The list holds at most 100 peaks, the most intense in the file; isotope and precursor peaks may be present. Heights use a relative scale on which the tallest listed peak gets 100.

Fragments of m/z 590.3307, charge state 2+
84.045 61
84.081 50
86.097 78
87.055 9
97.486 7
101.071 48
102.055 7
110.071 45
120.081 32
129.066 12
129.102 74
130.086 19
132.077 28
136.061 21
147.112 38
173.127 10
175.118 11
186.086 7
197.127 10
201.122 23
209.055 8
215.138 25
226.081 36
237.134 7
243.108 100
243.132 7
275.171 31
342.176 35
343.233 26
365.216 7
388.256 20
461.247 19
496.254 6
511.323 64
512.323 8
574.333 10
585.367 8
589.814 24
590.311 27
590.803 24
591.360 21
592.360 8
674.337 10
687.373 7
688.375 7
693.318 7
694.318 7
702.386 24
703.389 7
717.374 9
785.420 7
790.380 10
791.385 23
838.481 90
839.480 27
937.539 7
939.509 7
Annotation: 243.108 = b2, 838.481 = y8, 129.102 = y1-H2O, 511.323 = y5, 84.045 = Q-NH3 immonium, 84.081 = K-NH3 immonium, 101.071 = Q immonium, 147.112 = y1, 226.081 = b2-NH3, 342.176 = b3, 839.480 = y8 13C, 343.233 = y3, 130.086 = y1-NH3, 87.055 = a1, 512.323 = y5 13C, 365.216 = internal VPAP, 496.254 = internal PMVPA
Best candidate: NQVPMVPAPVK
How sure: 99%
Other possibilities: nothing close
Modifications: none
Precursor error: -1.1 ppm
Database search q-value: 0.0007
Order not shown by the fragments: N1-Q2, P4-V6, P7-A8, P9-V10

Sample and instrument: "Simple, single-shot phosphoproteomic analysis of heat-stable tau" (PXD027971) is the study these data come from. Species in the dataset: Macaca mulatta and Rattus norvegicus. Conditions of this sample: material: dorsolateral prefrontal cortex; time: 7 years of age; age group: young; extract: heat-stable fraction, total lysate (unenriched). Protease used: trypsin. Instrument = Q Exactive.